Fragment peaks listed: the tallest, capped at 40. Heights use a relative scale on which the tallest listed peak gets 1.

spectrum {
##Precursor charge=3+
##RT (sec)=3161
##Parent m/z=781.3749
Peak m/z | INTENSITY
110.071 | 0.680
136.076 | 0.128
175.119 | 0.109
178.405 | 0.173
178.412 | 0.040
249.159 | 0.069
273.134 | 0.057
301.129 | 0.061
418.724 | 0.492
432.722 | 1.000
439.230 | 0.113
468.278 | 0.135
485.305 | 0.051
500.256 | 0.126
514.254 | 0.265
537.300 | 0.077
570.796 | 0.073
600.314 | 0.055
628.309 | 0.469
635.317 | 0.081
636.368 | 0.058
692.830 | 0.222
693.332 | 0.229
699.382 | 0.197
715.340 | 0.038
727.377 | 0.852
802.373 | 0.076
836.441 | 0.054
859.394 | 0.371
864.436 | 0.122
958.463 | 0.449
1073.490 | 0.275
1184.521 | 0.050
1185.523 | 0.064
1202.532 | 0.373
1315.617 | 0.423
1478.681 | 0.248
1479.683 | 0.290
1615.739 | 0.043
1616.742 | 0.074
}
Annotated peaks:
imm H 110.071
imm Y 136.076
y1 175.119
internal-HY-28 273.134
internal-HY 301.129
b4^2 432.722
y3 439.230
b1 468.278
b5^2 514.254
b6^2 570.796
a2 600.314
b2 628.309
b7^2 635.317
b8^2 692.830
b8^2 isotope 693.332
a3 699.382
y5 715.340
b3 727.377
y6 802.373
a4 836.441
y7 859.394
b4 864.436
y8 958.463
y9 1073.490
y10-18 1184.521
y10-18 isotope 1185.523
y10 1202.532
y11 1315.617
y12 1478.681
y12 isotope 1479.683
y13 1615.739
y13 isotope 1616.742
Putative IDs:
  [+304.2071]-YC[+57.0215]VHYLEDVGSFEYTR - confident, 99%
Modified residues: a TMTpro tag on the N-terminus and carbamidomethylation on C2; Elemental formula: C100[13C]7H153N23[15N]2O32S; Precursor mass error: +0.8 ppm; Cleavages seen: 13 of 15; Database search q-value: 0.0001; Protein: Geranylgeranyl pyrophosphate synthase (GGPS1, O95749); Protein positions: 246-261; Species: Homo sapiens; Residues whose order the peaks leave open: F12-E13, Y14-T15

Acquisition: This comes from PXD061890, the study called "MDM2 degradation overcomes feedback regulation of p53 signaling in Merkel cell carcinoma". The specimen is from Homo sapiens. The study tests whether degrading MDM2 (KTX-049, KT-253) activates p53 more potently than inhibiting it (DS-3032) in Merkel cell carcinoma. In this dataset, virus-positive MCC cell lines MKL-1 and WaGa were treated in triplicate with DMSO, KTX-049 or DS-3032 for 1 or 24 h. Their proteomes were profiled by TMT multiplexing, with each run being one fraction of a cell-line plex. The proteins had been digested by trypsin. Acquisition: HCD on Orbitrap Fusion Lumos.